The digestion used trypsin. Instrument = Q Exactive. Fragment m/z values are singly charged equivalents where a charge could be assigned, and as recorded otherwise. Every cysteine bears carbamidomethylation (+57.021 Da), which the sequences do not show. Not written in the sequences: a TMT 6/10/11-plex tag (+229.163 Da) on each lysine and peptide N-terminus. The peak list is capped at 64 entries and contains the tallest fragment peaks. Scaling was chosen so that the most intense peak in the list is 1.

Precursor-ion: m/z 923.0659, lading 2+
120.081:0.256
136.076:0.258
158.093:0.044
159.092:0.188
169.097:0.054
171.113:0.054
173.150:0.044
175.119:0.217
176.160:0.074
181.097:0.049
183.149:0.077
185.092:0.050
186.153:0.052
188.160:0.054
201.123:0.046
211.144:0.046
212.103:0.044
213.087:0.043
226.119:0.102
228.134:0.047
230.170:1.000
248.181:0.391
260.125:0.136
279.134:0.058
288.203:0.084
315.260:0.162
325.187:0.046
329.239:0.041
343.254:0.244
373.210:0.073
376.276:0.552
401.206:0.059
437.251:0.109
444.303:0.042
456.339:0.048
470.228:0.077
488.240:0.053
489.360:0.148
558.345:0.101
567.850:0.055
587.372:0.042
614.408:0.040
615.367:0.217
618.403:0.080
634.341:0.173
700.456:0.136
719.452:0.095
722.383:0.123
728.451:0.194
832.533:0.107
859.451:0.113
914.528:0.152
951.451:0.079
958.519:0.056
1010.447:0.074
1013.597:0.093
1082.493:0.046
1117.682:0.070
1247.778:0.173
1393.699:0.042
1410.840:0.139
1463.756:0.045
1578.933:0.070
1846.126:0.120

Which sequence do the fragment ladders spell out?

The precursor, m/z 923.0659 with charge state 2+, has neutral mass 1844.117 Da.

With water plus a proton (19.018) as the starting point, the y ladder from the C-terminus reads:
y1 376.276: +357.258 = K(+229.16)
y2 489.360: +113.084 = L/I
y3 618.403: +129.043 = E
y4 719.452: +101.049 = T
y5 832.533: +113.081 = L/I
y7 1117.682: +285.149 = a gap consistent with E + R, or V + W
From the final y ion to the whole peptide (MH+): 727.44 = an unread stretch

b ions read from the N-terminal end; the starting point is a proton (1.007):
b1 343.254: +342.247 = L/I with the terminal +229.16
b2 444.303: +101.049 = T
b3 558.345: +114.042 = N
b4 615.367: +57.022 = G
b5 728.451: +113.084 = L/I
b6 914.528: +186.077 = W
b7 1013.597: +99.069 = V

It matches LTNGIWVLTELK, which is 1844.118 Da by calculation. Caveat: nothing in these steps tells L from I.

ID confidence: confident
Labelled peaks: 159.092 is imm. W | 230.170 is intact tag | 315.260 is a1 | 343.254 is b1 | 376.276 is y1 | 444.303 is b2 | 489.360 is y2 | 558.345 is b3 | 587.372 is a4 | 615.367 is b4 | 618.403 is y3 | 700.456 is a5 | 719.452 is y4 | 728.451 is b5 | 832.533 is y5 | 914.528 is b6 | 1013.597 is b7 | 1117.682 is y7